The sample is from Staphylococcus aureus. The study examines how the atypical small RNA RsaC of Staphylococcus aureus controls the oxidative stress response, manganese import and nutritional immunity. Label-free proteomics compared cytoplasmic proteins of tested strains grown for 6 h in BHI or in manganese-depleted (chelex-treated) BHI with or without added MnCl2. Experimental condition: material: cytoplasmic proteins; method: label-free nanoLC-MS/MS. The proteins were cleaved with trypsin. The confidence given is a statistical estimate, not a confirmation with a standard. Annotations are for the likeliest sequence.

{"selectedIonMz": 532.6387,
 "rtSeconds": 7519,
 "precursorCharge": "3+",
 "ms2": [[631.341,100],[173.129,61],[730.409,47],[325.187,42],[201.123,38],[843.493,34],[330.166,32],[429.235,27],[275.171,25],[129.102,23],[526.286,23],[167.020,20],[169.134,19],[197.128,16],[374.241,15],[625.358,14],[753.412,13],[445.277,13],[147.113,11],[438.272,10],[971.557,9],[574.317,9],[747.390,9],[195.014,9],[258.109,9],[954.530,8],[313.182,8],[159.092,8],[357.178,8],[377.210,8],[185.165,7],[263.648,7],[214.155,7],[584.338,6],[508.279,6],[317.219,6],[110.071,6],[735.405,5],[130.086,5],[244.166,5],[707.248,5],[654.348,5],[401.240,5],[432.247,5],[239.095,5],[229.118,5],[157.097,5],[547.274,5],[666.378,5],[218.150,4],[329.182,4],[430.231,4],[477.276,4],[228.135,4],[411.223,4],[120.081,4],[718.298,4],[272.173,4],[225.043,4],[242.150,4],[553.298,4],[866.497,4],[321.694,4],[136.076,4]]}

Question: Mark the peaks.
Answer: 147.113 (y1), 218.150 (y2), 275.171 (y3), 374.241 (y4), 445.277 (y5), 574.317 (y6), 631.341 (y7), 730.409 (y8), 843.493 (y9), 971.557 (y10), 584.338 (y12++), 201.123 (b2), 330.166 (b3), 429.235 (b4), 526.286 (b5), 625.358 (b6), 753.412 (b7), 866.497 (b8), 129.102 (y1-H2O), 130.086 (y1-NH3), 954.530 (y10-NH3), 477.276 (y10-H2O++), 411.223 (b4-H2O), 508.279 (b5-H2O), 735.405 (b7-H2O), 173.129 (a2), 401.240 (a4), 157.097 (internal-VG), 169.134 (internal-VP-CO), 197.128 (internal-VP), 214.155 (internal-QL-CO), 228.135 (internal-VQ), 229.118 (internal-VE), 242.150 (internal-QL), 258.109 (internal-GEA), 325.187 (internal-PVQ), 357.178 (internal-VGEA), 438.272 (internal-PVQL)

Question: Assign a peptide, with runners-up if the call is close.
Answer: TVEVPVQLVGEAVGAK
Posterior probability: 99%